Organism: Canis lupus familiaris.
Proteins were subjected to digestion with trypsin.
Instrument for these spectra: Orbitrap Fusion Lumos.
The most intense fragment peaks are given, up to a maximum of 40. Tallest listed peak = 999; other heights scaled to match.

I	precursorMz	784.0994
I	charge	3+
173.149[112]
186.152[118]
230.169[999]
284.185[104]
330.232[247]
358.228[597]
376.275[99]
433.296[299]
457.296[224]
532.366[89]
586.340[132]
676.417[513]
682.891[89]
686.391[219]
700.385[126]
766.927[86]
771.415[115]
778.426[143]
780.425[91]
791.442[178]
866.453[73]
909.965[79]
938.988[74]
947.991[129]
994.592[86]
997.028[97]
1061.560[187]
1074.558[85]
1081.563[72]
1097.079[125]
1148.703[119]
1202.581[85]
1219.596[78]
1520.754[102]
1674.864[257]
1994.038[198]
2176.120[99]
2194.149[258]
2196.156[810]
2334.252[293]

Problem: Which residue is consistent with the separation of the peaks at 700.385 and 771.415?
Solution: The gap equals 71.030 and corresponds to alanine (A), which has a residue mass of 71.037.

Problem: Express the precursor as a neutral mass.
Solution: First m/z − 1.00728, then × 3: 2349.276 Da.

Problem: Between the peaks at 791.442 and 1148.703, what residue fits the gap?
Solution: Here the gap is 357.261, a match for lysine (K) with a TMT 6/10/11-plex tag with its residue mass of 357.258.

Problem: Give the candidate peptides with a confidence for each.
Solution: (tmt)-QVENANTSEK(tmt)N(deam)GSVGK(tmt)
How sure: 99%

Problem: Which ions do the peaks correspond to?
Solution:
230.17	tag ion
330.23	a1
358.23	b1
376.28	y1
433.30	y2
457.30	b2
532.37	y3
586.34	b3
676.42	y5
682.89	y9^2
700.39	b4
771.42	b5
778.43	parent-NH3^3
780.43	b10^2
791.44	y6
866.45	b12^2
909.97	b13^2
938.99	y14-NH3^2
997.03	y15^2
1148.70	y7
1202.58	b9
1674.86	b11

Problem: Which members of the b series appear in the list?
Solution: b1, b2, b3, b4, b5, b9, b10, b11, b12 and b13.

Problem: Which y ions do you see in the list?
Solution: y1, y2, y3, y5, y6, y7, y9 and y15.